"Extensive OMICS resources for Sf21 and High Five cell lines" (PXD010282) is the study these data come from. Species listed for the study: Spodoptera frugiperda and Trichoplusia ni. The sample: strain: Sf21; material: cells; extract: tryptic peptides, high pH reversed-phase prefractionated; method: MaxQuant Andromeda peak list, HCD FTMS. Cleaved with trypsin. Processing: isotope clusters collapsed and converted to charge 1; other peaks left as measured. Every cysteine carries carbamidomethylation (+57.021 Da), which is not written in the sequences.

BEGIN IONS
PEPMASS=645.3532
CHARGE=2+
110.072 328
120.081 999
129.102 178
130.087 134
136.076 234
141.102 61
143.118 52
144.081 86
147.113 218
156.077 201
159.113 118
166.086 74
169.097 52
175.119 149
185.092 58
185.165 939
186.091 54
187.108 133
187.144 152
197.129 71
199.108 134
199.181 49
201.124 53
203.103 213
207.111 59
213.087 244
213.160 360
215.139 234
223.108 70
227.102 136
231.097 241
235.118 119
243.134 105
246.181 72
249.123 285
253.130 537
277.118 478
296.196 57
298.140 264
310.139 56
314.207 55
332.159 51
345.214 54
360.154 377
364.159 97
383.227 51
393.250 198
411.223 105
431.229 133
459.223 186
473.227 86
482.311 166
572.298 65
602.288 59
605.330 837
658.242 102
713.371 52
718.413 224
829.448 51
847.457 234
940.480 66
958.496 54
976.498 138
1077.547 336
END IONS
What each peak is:
120.081 → Imm-F
129.102 → y1-18
130.087 → y1-17
147.113 → y1
185.092 → internal PD-28
185.165 → a2
187.144 → internal LT-28
197.129 → internal LT-18
203.103 → internal TE-28
213.087 → internal PD
213.160 → b2
215.139 → internal LT
231.097 → internal TE
243.134 → internal EL
246.181 → y2
296.196 → b3-18
314.207 → b3
360.154 → internal PDF
393.250 → y3
459.223 → internal PDFV
473.227 → internal LTEE
572.298 → b5
605.330 → y5
718.413 → y6
829.448 → y7-18
847.457 → y7
958.496 → y8-18
976.498 → y8
1077.547 → y9
Peptide candidates:
  VLTEELPDFVK: 0.99
Mods: none
Calculated monoisotopic mass: 1288.6915 Da
Explained intensity: 60%
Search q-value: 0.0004
Order not shown by the fragments: V1-L2, P7-D8